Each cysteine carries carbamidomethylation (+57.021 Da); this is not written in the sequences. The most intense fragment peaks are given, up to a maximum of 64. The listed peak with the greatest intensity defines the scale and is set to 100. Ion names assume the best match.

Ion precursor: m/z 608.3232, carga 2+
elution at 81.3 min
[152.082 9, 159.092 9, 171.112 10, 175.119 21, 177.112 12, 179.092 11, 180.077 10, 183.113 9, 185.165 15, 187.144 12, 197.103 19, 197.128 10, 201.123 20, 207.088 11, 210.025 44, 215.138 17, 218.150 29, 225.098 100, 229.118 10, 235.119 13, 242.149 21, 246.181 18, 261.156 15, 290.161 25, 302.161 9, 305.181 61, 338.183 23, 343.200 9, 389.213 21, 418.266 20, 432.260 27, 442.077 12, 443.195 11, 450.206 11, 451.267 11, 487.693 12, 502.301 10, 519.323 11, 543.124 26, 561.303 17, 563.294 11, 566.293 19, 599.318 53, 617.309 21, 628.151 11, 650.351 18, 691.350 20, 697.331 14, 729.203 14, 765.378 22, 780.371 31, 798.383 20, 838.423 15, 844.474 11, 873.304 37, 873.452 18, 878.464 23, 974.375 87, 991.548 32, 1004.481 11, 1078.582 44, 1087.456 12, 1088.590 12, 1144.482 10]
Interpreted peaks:
218.150: y2
305.181: y3
418.266: y4
650.351: y6
765.378: y7
878.464: y8
991.548: y9
1078.582: y10
225.098: b2
338.183: b3
451.267: b4
566.293: b5
697.331: b6
798.383: b7
201.123: y2-NH3
207.088: b2-H2O
780.371: b7-H2O
197.103: a2
599.318: prec-H2O^2
187.144: int(TI-CO)
197.128: int(TI-H2O)
215.138: int(TI)
229.118: int(ID)
Interpretation: HSLIDMTISAK, probability 99%
Modifications: none
Elemental formula: C52H90N14O17S
Intensity explained: 47%
Protein match: Imidazoleglycerol-phosphate dehydratase (hisB, Q5LU92)
Location: 46-56
Organism: Ruegeria pomeroyi
Precursor neutral mass: 1214.632 Da
Order taken from the database: A10-K11
Another precursor seems to contribute: HPSGAIQFIGGQEIGAGGK (3+, m/z 608.65): b2 235.119, y3 261.156, y5 389.213, b5 450.206, y6 502.301, b6 563.294, b7 691.350, b8 838.423

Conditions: The study's record names Alteromonas macleodii and Ruegeria pomeroyi DSS-3. The sample: strain: DSS-3; material: cells; medium: acetate. Digestion: trypsin. For these measurements the instrument was Orbitrap Fusion.